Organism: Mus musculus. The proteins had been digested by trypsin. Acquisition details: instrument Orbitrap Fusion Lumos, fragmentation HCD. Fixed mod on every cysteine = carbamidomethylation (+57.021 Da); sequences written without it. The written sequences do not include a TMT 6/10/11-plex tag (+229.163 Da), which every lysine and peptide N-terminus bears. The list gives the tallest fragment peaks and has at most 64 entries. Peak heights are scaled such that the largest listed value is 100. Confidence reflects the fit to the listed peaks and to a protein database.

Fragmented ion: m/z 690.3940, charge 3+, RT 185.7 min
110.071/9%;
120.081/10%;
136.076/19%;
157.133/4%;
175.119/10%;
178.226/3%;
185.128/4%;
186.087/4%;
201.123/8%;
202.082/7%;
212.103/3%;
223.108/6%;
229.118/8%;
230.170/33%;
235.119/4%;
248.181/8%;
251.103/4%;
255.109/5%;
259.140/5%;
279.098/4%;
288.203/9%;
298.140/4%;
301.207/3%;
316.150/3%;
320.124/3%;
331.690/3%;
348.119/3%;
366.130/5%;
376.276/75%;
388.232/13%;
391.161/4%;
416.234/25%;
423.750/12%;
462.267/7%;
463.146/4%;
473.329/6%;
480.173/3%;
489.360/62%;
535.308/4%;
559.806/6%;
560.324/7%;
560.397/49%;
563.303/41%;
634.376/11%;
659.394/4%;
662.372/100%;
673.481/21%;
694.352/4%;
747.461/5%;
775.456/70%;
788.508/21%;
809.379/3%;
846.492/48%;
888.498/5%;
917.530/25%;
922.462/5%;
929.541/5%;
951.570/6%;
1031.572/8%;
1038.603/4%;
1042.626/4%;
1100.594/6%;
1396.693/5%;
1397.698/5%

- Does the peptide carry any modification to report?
  Modifications to report: none.

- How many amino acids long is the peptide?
  A total of 15 residues.

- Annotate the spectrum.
  376.276 y1 +K, 489.360 y2 +I, 560.397 y3 +A, 673.481 y4 +L, 788.508 y5 +D, 951.570 y6 +Y, 1038.603 y7 +S, 301.207 b1 +A, 416.234 b2 +D, 563.303 b3 +F, 662.372 b4 +V, 775.456 b5 +L, 846.492 b6 +A, 917.530 b7 +A, 1031.572 b8 +N, 1396.693 b11 +SYD, 1100.594 b9-18, 535.308 a3, 634.376 a4, 747.461 a5, 157.133 LA-28 internal, 185.128 LA internal, 186.087 AN internal, 201.123 DL-28 internal, 202.082 NS internal, 223.108 SY-28 internal, 229.118 DL internal, 251.103 SY internal, 279.098 YD internal, 348.119 SYD-18 internal, 366.130 SYD internal, 480.173 NSYD internal, 120.081 imm(F), 136.076 imm(Y), 230.170 whole tag, 1397.698 b11+i

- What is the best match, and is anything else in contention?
  ADFVLAANSYDLAIK
Posterior probability: 99%

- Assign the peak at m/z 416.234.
  The peak at m/z 416.234 is b2: the first 2 residues (AD), charge 1+.

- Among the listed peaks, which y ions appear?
  y1, y2, y3, y4, y5, y6 and y7.

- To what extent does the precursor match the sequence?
  The m/z calculates to 690.3943, so the error is -0.4 ppm.